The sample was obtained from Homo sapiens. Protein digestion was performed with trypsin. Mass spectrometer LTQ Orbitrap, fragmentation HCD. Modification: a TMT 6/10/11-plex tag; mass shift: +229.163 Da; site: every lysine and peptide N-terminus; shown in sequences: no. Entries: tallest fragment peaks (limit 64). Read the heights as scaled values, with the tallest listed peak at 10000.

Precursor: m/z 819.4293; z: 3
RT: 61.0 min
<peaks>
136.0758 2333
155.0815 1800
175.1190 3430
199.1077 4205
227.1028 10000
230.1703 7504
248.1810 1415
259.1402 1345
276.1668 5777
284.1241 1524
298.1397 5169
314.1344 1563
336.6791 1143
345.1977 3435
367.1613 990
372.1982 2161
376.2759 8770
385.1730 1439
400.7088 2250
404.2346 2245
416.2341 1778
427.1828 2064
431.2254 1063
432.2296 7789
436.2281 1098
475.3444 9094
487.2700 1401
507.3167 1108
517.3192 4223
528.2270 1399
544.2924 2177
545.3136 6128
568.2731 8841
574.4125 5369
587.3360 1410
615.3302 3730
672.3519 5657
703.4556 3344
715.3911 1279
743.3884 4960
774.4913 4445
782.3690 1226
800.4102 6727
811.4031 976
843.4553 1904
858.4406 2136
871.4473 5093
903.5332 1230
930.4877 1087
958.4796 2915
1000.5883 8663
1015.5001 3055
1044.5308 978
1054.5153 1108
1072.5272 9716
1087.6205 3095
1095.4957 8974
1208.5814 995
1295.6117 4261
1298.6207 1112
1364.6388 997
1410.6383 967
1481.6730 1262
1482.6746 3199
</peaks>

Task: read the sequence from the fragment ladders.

The neutral mass of the precursor (m/z 819.4293, 3+) is 2455.266 Da.

y series | from C-terminus | start H2O + H+ (19.018):
y1 376.2759: +357.2581 = K(+229.16)
y2 475.3444: +99.0685 = V
y3 574.4125: +99.0681 = V
y4 703.4556: +129.0431 = E
y5 774.4913: +71.0357 = A
y6 903.5332: +129.0419 = E
y7 1000.5883: +97.0551 = P
y8 1087.6205: +87.0322 = S
From the final y ion to the whole peptide (MH+): 1368.65 = an unassigned stretch

The b-ion series, read from the N-terminus, with a start of 1.007 (one proton):
b? 416.2341: +415.2268 = a mass that would fit W, or A + D, or E + G, after taking off the terminal +229.16
b? 487.2700: +71.0359 = A
b? 544.2924: +57.0224 = G
b? 615.3302: +71.0378 = A
b? 672.3519: +57.0217 = G
b? 743.3884: +71.0365 = A
b? 800.4102: +57.0218 = G
b? 871.4473: +71.0371 = A
b? 958.4796: +87.0323 = S
b? 1015.5001: +57.0205 = G
b? 1072.5272: +57.0271 = G
b? 1298.6207: +226.0935 = a mass that would fit E + P

Between the cleavages of b 1298.6207 and y 1087.6205, by the precursor mass: 71.04 = A

Putting the steps together: {415.2268}AGAGAGASGG{226.0935}ASPEAEVVK. This is not a full sequence.

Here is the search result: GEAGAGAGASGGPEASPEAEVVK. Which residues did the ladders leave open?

The gap of 415.2268 is [+229.1629]-GE, calculated 415.227.
The gap of 226.0935 is PE, calculated 226.095.
The whole peptide comes to 2455.260 Da, against 2455.266 measured.

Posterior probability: 99%
Peak annotations: {"y1+ +K": 376.2759, "y2+ +V": 475.3444, "y3+ +V": 574.4125, "y4+ +E": 703.4556, "y5+ +A": 774.4913, "y6+ +E": 903.5332, "y7+ +P": 1000.5883, "y8+ +S": 1087.6205, "b2+ +GE": 416.2341, "b3+ +A": 487.2700, "b4+ +G": 544.2924, "b5+ +A": 615.3302, "b6+ +G": 672.3519, "b7+ +A": 743.3884, "b8+ +G": 800.4102, "b9+ +A": 871.4473, "b10+ +S": 958.4796, "b11+ +G": 1015.5001, "b12+ +G": 1072.5272, "b14+ +PE": 1298.6207, "b12-H2O+": 1054.5153, "a5+": 587.3360, "a7+": 715.3911, "a9+": 843.4553, "a10+": 930.4877, "a12+": 1044.5308, "int. GP": 155.0815, "int. PE-CO": 199.1077, "int. PE": 227.1028, "int. GPE": 284.1241, "int. PEA": 298.1397, "int. SPE": 314.1344, "int. PEAS": 385.1730, "int. PEAE": 427.1828, "intact tag": 230.1703}
Probable co-eluting peptide: DSIPSEVDYETR [z=2] - y1+ 175.1190, y2+ 276.1668, b2+ 432.2296, b3+ 545.3136, y4+ 568.2731, y6+ 782.3690, b6+ 858.4406, y9+ 1095.4957, y10+ 1208.5814, y11+ 1295.6117, b10+ 1364.6388